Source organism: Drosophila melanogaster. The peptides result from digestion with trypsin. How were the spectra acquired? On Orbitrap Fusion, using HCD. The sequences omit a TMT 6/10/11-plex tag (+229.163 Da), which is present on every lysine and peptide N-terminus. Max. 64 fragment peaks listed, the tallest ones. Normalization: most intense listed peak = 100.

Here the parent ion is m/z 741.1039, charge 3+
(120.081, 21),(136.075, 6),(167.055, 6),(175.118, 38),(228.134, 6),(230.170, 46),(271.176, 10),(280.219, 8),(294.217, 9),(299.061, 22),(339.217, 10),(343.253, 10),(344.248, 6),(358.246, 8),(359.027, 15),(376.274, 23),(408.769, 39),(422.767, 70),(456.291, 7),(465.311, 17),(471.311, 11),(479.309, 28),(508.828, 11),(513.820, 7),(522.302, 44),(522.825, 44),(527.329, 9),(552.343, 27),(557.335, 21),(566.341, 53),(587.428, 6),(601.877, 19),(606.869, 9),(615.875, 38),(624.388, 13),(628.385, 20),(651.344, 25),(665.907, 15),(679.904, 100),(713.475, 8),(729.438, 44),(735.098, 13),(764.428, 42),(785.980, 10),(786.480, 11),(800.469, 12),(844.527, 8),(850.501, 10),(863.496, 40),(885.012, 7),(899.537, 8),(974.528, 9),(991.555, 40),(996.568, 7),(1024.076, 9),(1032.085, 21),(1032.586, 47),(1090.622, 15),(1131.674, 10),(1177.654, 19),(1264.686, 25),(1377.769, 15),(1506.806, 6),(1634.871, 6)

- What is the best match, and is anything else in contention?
  KQELSSVQVLESFIR
How sure: firm

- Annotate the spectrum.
  120.081 -> Imm-F, 175.118 -> y(1), 228.134 -> internal-VQ, 230.170 -> whole tag, 271.176 -> y(2)-17, 294.217 -> b(1)^2+, 358.246 -> b(2)^2+, 422.767 -> b(3)^2+, 479.309 -> b(4)^2+, 513.820 -> b(5)-18^2+, 522.302 -> y(4), 522.825 -> b(5)^2+, 557.335 -> b(6)-18^2+, 566.341 -> b(6)^2+, 587.428 -> b(1), 606.869 -> b(7)-18^2+, 615.875 -> b(7)^2+, 651.344 -> y(5), 679.904 -> b(8)^2+, 729.438 -> b(9)^2+, 735.098 -> parent-18^3+, 764.428 -> y(6), 785.980 -> b(10)^2+, 786.480 -> b(10)^2+ isotope, 844.527 -> b(3), 850.501 -> b(11)^2+, 863.496 -> y(7), 885.012 -> b(12)-18^2+, 974.528 -> y(8)-17, 991.555 -> y(8), 1090.622 -> y(9), 1131.674 -> b(6), 1177.654 -> y(10), 1264.686 -> y(11), 1377.769 -> y(12), 1506.806 -> y(13), 1634.871 -> y(14)